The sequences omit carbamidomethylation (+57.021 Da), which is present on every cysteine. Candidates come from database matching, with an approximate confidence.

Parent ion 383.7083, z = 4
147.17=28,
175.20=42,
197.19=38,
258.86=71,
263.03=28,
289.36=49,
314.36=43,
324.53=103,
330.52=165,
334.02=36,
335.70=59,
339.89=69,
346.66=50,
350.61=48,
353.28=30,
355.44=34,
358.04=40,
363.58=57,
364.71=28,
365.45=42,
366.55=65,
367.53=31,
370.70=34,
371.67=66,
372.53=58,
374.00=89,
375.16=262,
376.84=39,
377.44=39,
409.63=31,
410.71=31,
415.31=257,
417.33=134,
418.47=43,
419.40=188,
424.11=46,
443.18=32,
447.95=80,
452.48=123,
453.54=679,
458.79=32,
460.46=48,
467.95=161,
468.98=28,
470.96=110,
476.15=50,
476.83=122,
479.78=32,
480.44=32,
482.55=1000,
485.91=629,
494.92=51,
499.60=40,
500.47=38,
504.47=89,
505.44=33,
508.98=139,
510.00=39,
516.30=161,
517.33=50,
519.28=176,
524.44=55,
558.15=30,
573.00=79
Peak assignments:
417.33	y3
418.47	y3 M+1
452.48	b9++
453.54	y12+++ or b13+++
482.55	y13+++
504.47	y9++
508.98	b10++
516.30	y4
517.33	y4 M+1
Assignment: SSNVHAIHGIVQNR, confident, 99%
Modified residues: none | Chemical formula: C64H106N24O20 | Calculated mass: 1530.8015 Da | Share of listed intensity explained: 37% | Backbone bonds with an ion: 5 of 13 | Order not fixed by the main ion series: S2-H5, A6-G9, Q12-R14

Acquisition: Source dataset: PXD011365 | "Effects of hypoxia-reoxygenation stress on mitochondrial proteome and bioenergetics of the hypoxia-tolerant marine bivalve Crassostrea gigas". The sample was obtained from Magallana gigas. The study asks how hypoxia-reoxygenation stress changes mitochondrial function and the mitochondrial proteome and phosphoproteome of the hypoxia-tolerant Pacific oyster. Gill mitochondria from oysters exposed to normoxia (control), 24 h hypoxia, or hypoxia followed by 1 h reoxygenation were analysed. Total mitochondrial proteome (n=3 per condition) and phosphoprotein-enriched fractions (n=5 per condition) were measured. Sample conditions: material: gill mitochondria; extract: phosphoprotein-enriched mitochondrial proteins. The proteins underwent trypsin digestion. Fragment m/z values are accurate only to about 0.5.